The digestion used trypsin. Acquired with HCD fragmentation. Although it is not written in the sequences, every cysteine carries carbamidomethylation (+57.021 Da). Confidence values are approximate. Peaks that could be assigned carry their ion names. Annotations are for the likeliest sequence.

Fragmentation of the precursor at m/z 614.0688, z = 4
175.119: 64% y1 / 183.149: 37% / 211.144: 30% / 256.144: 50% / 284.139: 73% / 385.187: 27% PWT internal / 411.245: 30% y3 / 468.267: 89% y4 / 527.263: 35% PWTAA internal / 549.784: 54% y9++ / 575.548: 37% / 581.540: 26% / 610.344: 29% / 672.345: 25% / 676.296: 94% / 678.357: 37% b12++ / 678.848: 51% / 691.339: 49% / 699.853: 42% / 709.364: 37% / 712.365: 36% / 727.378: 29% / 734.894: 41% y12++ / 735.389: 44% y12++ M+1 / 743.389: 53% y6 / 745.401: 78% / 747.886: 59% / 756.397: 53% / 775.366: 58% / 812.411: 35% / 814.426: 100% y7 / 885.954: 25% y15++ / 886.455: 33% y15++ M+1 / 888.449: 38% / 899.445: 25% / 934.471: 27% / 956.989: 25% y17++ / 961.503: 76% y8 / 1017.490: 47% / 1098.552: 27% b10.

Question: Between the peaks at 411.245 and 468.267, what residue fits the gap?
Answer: Gap of 57.022 observed, consistent with residue mass 57.021 for glycine (G).

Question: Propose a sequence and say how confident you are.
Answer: (+43.01)-IPWTAASSQLKEHFAQFGHVR
Reliability: 0.99
Not ruled out: nothing close

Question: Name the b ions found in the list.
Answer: b10 and b12.

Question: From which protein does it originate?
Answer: SRA stem-loop-interacting RNA-binding protein, mitochondrial (SLIRP, Q9GZT3), residues 26 to 46.

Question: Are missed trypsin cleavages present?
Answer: Missed cleavages: 1; C-terminal to K11.

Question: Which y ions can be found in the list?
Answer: y1, y3, y4, y6, y7, y8, y9, y12, y15 and y17.